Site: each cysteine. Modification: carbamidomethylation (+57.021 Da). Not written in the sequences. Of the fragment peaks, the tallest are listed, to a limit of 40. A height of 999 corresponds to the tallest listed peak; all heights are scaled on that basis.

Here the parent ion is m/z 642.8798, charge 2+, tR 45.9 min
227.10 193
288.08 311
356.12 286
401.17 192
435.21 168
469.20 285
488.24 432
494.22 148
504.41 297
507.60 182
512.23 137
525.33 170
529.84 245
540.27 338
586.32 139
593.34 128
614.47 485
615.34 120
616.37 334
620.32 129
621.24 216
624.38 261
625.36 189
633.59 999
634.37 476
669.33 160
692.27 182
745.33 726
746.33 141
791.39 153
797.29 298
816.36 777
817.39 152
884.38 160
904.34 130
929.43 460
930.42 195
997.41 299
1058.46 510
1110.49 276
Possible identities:
1) LLELAEQSLLR: 99%
Molecular formula: C57H101N15O18
Precursor error: +0.1 ppm
Share of listed intensity explained: 70%
Backbone bonds with an ion: 10 of 10
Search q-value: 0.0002
Peak annotations:
| m/z | ion |
|---|---|
| 288.08 | y2 |
| 401.17 | y3 |
| 488.24 | y4 |
| 616.37 | y5 |
| 745.33 | y6 |
| 816.36 | y7 |
| 929.43 | y8 |
| 1058.46 | y9 |
| 529.84 | y9(2+) |
| 586.32 | y10(2+) |
| 227.10 | b2 |
| 356.12 | b3 |
| 469.20 | b4 |
| 540.27 | b5 |
| 669.33 | b6 |
| 797.29 | b7 |
| 884.38 | b8 |
| 997.41 | b9 |
| 1110.49 | b10 |
| 512.23 | a5 |
| 633.59 | precursor-H2O(2+) |
| 746.33 | y6 M+1 |
| 817.39 | y7 M+1 |
| 930.42 | y8 M+1 |

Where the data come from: Experimental condition: run type: standard; material: synthetic tryptic peptide pool. Instrument: Orbitrap Fusion ETD, CID. The fragment scans are low resolution (about ±0.5 m/z). The sample consists of synthetic peptides.